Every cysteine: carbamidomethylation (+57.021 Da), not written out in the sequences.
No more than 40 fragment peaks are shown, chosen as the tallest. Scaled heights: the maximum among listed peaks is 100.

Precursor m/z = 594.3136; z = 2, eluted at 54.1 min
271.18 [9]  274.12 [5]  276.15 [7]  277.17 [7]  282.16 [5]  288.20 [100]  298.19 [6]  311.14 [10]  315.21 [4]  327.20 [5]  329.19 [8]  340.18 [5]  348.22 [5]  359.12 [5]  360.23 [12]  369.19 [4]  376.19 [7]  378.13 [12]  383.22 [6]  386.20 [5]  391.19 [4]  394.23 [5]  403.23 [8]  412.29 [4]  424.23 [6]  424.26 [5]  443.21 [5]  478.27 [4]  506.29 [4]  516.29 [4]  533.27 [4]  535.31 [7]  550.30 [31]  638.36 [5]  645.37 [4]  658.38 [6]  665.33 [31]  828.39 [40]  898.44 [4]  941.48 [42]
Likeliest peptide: VFLYDFDLR (secure, 99%)
Modified residues: none; Calculated mass: 1186.6023 Da; Error: +8.7 ppm; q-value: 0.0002; Observed mass: 1186.613 Da
Explained peaks:
288.20,y2
941.48,y7
828.39,y6
665.33,y5
550.30,y4
360.23,b3
378.13,int DFD
271.18,y2-NH3
403.23,y3
424.23,int FLY
533.27,y4-NH3

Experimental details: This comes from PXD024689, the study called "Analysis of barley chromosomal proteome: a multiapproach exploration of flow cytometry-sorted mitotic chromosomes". This one is from Hordeum vulgare. Sample details: strain: Morex. The protease here was trypsin. MS/MS acquired on maXis.